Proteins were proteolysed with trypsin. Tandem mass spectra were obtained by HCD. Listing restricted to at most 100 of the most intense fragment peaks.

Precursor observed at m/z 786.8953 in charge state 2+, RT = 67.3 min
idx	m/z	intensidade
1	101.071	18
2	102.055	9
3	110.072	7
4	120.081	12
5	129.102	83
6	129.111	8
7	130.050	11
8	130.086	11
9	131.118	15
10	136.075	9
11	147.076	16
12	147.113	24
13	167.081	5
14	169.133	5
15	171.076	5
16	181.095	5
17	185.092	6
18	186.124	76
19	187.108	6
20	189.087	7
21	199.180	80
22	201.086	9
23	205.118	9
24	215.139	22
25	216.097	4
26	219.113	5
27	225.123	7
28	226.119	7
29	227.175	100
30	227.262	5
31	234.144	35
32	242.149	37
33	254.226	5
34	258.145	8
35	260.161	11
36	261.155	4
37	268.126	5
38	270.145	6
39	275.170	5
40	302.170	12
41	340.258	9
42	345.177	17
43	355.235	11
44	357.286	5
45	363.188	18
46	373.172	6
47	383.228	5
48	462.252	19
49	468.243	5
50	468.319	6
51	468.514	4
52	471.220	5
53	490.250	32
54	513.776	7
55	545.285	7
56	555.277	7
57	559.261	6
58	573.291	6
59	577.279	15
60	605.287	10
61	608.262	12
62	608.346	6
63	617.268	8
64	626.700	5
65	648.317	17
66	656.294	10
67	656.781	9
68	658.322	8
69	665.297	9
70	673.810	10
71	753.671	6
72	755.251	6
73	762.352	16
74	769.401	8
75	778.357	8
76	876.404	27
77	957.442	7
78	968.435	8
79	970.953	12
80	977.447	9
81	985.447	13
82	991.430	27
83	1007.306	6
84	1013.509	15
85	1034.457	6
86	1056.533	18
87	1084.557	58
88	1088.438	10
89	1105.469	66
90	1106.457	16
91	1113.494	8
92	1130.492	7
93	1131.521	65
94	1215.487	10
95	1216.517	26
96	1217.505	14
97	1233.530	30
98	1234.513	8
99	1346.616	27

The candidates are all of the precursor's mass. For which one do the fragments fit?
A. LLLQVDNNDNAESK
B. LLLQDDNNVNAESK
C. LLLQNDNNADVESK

Result: C, LLLQNDNNADVESK. b and y ions matched to peaks: 11 for A, 11 for B and 17 for C.

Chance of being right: 0.99
Labelled peaks: 101.071 is immonium Q, 102.055 is immonium E, 129.102 is y1-H2O, 130.086 is y1-NH3, 147.113 is y1, 199.180 is a2, 227.175 is b2, 234.144 is y2, 242.149 is LQ internal, 340.258 is b3, 345.177 is y3-H2O, 355.235 is LLQ internal, 363.188 is y3, 373.172 is y7-NH3²⁺, 462.252 is y4, 468.319 is b4, 471.220 is LQND internal, 577.279 is y5, 608.262 is y11-H2O²⁺, 617.268 is y11²⁺, 648.317 is y6, 665.297 is y12-NH3²⁺, 673.810 is y12²⁺, 762.352 is y7, 876.404 is y8, 991.430 is y9, 1088.438 is y10-NH3, 1105.469 is y10, 1216.517 is y11-NH3, 1233.530 is y11, 1346.616 is y12